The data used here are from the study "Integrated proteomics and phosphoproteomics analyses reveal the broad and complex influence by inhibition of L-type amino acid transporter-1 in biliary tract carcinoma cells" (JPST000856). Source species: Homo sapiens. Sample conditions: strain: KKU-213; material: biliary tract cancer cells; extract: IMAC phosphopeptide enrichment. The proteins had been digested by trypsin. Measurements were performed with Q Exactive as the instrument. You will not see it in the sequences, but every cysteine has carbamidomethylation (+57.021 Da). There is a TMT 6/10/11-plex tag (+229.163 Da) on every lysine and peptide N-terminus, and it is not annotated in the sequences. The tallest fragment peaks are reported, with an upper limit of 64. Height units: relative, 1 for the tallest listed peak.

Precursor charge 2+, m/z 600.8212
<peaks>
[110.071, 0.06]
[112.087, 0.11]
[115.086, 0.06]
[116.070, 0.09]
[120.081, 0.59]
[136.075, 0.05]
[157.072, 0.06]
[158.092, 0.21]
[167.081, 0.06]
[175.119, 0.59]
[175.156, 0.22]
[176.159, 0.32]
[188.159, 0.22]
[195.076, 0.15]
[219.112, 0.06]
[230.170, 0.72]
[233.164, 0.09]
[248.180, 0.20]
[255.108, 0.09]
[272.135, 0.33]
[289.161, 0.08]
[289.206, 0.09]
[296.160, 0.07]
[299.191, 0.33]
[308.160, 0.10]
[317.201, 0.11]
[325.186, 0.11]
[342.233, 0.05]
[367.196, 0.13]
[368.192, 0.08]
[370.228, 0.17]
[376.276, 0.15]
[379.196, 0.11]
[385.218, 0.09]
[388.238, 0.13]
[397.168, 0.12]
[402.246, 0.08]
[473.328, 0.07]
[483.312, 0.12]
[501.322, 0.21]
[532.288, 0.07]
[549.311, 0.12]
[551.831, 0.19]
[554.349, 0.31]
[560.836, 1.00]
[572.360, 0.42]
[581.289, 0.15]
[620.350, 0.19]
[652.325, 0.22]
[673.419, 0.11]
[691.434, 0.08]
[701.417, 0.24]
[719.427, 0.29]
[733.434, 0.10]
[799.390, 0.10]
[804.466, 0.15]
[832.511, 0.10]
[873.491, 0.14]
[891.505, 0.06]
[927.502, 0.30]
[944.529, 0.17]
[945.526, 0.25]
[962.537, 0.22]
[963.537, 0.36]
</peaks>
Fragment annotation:
  112.09 imm(R-NH3)
  120.08 imm(F)
  158.09 y1-NH3+
  175.12 y1+
  230.17 cleaved tag
  272.14 y2-NH3+
  289.16 y2+
  370.23 b2-H3PO4+
  385.22 y3-NH3+
  397.17 b1+
  402.25 y3+
  483.31 b3-H3PO4+
  532.29 y4-NH3+
  549.31 y4+
  551.83 precursor-H3PO4++
  554.35 b4-H3PO4+
  581.29 b3+
  620.35 y5+
  652.33 b4+
  701.42 b5-H3PO4+
  733.43 y6+
  799.39 b5+
  804.47 y7+
Best hit: S(+79.97)ALAFLNR (very strong, 99%)
Formula: C48[13C]4H87N13[15N]O16P; Explained intensity: 42%; Bond coverage: 7 of 7; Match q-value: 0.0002; Residues the ladder does not order: none